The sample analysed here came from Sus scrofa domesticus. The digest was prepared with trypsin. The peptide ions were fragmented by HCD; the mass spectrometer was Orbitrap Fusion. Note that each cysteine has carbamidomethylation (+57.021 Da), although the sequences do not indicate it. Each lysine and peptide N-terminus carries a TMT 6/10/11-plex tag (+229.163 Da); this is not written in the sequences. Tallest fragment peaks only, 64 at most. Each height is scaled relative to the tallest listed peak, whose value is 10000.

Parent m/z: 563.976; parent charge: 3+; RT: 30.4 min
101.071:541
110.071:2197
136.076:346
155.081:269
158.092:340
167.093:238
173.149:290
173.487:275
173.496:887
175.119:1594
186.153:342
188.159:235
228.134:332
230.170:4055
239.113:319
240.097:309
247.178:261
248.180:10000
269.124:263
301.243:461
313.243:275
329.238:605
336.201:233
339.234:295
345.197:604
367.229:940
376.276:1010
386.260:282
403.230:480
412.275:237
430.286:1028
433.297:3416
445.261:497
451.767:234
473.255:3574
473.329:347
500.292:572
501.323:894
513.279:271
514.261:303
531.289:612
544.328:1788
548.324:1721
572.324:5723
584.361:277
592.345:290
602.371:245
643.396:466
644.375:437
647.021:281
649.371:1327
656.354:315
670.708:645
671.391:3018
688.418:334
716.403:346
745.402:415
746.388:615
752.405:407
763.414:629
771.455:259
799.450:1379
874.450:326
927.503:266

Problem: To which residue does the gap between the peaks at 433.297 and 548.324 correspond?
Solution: The two peaks differ by 115.027; this matches aspartate (D), residue mass 115.027.

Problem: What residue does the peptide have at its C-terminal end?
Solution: K = lysine.

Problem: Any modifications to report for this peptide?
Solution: No reportable modification.

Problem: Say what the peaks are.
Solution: Imm-Q 101.071, int. QV 228.134, tag ion 230.170, b1 345.197, y1 376.276, y2 433.297, a2 445.261, b2 473.255, a3 544.328, y3 548.324, b3 572.324, a4 643.396, y4 649.371, b4 671.391, y5-H2O 745.402, y5-NH3 746.388, y5 763.414, a5 771.455, b5 799.450, y6-NH3 874.450, b6 927.503

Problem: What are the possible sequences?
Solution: DQVVQQNTDGK (99%)

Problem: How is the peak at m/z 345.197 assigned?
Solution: The peak at m/z 345.197 comes from b1, that is, the first residue (D), charge 1+.

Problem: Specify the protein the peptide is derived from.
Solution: Serotransferrin (TF, P09571), residues 544 to 554; the same sequence is also encoded elsewhere (other genes: 30).

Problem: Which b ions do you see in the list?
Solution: b1, b2, b3, b4, b5 and b6.